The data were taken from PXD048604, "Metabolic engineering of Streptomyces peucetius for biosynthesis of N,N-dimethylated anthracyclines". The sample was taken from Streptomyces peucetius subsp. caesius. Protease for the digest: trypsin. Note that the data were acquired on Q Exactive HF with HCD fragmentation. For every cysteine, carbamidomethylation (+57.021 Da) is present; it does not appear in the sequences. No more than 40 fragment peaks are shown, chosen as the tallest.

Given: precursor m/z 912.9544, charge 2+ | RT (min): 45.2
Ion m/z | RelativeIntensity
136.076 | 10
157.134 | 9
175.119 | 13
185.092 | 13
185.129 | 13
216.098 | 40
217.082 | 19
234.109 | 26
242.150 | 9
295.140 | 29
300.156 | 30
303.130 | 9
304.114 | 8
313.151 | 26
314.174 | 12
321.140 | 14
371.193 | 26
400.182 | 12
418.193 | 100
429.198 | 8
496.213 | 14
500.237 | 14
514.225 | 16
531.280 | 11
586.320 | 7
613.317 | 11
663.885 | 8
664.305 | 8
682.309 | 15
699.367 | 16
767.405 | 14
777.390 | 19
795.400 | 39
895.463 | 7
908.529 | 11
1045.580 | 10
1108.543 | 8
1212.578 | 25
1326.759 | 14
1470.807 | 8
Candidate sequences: {"ALDALEPGTGGGSPALPSQS": "98%"}
Modifications: none | Elemental formula: C77H125N21O30 | Calculated mass: 1823.8901 Da | Mass error: +2.3 ppm | Explained intensity: 65% | Backbone bonds with an ion: 9 of 19 | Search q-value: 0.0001 | Neutral mass: 1823.894 Da | Order not shown by the fragments: A1-L2, L5-E6, P7-S13, P14-A15, Q19-S20
Fragment matches: 234.109 [y2 +QS], 321.140 [y3 +S], 418.193 [y4 +P], 531.280 [y5 +L], 699.367 [y7 +PA], 1212.578 [y14], 185.129 [b2 +AL], 300.156 [b3 +D], 371.193 [b4 +A], 613.317 [b6 +LE], 216.098 [y2-H2O], 217.082 [y2-NH3], 303.130 [y3-H2O], 304.114 [y3-NH3], 400.182 [y4-H2O], 157.134 [a2], 185.092 [internal SP], 295.140 [internal PSQ-H2O], 313.151 [internal PSQ], 314.174 [internal ALE], 429.198 [internal DALE]